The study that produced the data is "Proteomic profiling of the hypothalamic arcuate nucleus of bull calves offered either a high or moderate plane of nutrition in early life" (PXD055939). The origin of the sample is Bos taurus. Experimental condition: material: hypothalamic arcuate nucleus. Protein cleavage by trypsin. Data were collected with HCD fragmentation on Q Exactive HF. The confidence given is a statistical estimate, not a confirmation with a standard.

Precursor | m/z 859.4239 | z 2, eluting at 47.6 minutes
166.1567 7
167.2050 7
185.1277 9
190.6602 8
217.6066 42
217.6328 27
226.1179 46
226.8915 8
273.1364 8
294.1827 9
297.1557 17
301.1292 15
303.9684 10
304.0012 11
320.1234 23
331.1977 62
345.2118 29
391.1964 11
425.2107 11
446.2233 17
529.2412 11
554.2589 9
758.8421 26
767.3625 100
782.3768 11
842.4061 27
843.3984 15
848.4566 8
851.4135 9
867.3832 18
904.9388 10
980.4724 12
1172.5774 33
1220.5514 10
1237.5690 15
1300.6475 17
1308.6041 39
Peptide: LAPQAQEIDQSNEFK [high, 90%]
Chemical formula: C74H116N20O27
Calculated monoisotopic mass: 1716.8319 Da
Precursor mass error: +0.8 ppm
Share of listed intensity explained: 37%
Bond coverage: 6 of 14
From protein: Isovaleryl-CoA dehydrogenase, mitochondrial (IVD, Q3SZI8)
Protein's organism: Bos taurus
Peptide ends: one end was not made by the enzyme
Annotation:
| m/z | ion |
|---|---|
| 294.1827 | y2 |
| 867.3832 | y7 |
| 980.4724 | y8 |
| 1237.5690 | y10 |
| 1308.6041 | y11 |
| 767.3625 | y13++ |
| 185.1277 | b2 |
| 1220.5514 | y10-NH3 |
| 758.8421 | y13-NH3++ |
| 297.1557 | internal APQ |
| 425.2107 | internal PQAQ |
| 554.2589 | internal PQAQE |